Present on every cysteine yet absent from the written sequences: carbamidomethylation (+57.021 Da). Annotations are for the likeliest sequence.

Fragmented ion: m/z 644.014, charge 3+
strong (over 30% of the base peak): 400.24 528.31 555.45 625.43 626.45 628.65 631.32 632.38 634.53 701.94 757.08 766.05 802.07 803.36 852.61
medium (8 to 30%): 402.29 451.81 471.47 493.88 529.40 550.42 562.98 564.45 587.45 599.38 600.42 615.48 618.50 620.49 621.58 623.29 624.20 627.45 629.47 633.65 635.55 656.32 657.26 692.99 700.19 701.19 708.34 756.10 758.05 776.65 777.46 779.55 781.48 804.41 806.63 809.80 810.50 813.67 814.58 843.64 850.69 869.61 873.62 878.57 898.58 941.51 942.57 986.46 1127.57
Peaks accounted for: y3 = 400.24, y6^2+ = 402.29, y7^2+ = 451.81, y4 = 528.31, y4 isotope = 529.40, b10-H2O^2+ = 555.45, b10^2+ = 564.45, y5 = 656.32, y5 isotope = 657.26, b12-H2O^2+ = 692.99, b12^2+ = 701.94, b13-H2O^2+ = 757.08, b13^2+ = 766.05, y13^2+ = 802.07, y6 = 803.36, y6 isotope = 804.41, b14^2+ = 814.58, y14^2+ = 852.61, b15-H2O^2+ = 869.61, b15^2+ = 878.57, b10 = 1127.57
Suggested sequence: LLTPAHFTFVFQQPQR
Confidence: confident
Monoisotopic mass: 1929.0261 Da
Backbone bonds with an ion: 9 of 15
Precursor neutral mass: 1929.020 Da
Residues whose order the peaks leave open: P4-F9

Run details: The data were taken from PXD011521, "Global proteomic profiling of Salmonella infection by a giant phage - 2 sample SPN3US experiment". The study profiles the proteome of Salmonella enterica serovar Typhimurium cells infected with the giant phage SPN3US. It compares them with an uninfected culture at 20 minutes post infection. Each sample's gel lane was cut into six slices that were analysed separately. Protease for the digest: trypsin. Acquisition was done on LTQ Orbitrap Velos. MS2 resolution: low (0.5 m/z tolerance).